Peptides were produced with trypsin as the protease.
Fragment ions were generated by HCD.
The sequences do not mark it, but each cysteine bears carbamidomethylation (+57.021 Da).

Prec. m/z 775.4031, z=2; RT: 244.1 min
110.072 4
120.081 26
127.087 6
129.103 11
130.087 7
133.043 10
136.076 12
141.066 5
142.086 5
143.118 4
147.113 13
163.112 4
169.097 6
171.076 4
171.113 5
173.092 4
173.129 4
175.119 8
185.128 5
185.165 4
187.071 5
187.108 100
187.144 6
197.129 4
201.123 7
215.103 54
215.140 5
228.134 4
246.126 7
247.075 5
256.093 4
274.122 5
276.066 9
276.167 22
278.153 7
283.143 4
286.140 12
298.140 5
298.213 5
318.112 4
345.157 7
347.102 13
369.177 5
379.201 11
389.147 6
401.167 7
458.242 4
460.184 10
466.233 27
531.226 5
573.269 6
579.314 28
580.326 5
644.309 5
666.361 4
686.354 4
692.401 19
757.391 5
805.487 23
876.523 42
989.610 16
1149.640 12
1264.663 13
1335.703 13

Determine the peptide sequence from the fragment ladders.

The precursor, m/z 775.4031 with charge state 2+, has neutral mass 1548.792 Da.

y series, C-terminal end first, starting from the mass of water plus a proton (19.018):
y1 147.113: +128.095 = K
y2 278.153: +131.040 = M
y3 379.201: +101.048 = T
y4 466.233: +87.032 = S
y5 579.314: +113.081 = L/I
y6 692.401: +113.087 = L/I
y7 805.487: +113.086 = L/I
y8 876.523: +71.036 = A
y9 989.610: +113.087 = L/I
y10 1149.640: +160.030 = C(+57.02)
y11 1264.663: +115.023 = D
y12 1335.703: +71.040 = A
Spacing between the final y ion and MH+: 214.10 = a mass that would fit D + V

Start at 1.007 (a proton) and follow the b series from the N-terminus:
b2 215.103: +214.096 = a mass that would fit D + V
b3 286.140: +71.037 = A
b4 401.167: +115.027 = D

Result: [214.096]ADCLALLLSTMK, incomplete where a mass is shown. L is written for L/I.

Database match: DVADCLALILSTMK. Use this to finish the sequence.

DV weighs 214.095, for the gap of 214.096.
Its calculated mass is 1548.789 Da, and the precursor gives 1548.792.

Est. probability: 99%
Annotation: 129.103: y1-H2O, 130.087: y1-NH3, 133.043: immonium C(cam), 143.118: VA-CO internal, 147.113: y1, 171.113: VA internal, 173.129: LS-CO internal, 185.128: LA internal, 187.071: AD internal, 187.108: a2, 201.123: LS internal, 215.103: b2, 246.126: CL-CO internal, 274.122: CL internal, 276.066: DC internal, 278.153: y2, 286.140: b3, 298.213: LAL internal, 345.157: CLA internal, 347.102: ADC internal, 379.201: y3, 389.147: DCL internal, 401.167: b4, 458.242: CLAL internal, 460.184: ADCL internal, 466.233: y4, 579.314: y5, 692.401: y6, 805.487: y7, 876.523: y8, 989.610: y9, 1149.640: y10, 1264.663: y11, 1335.703: y12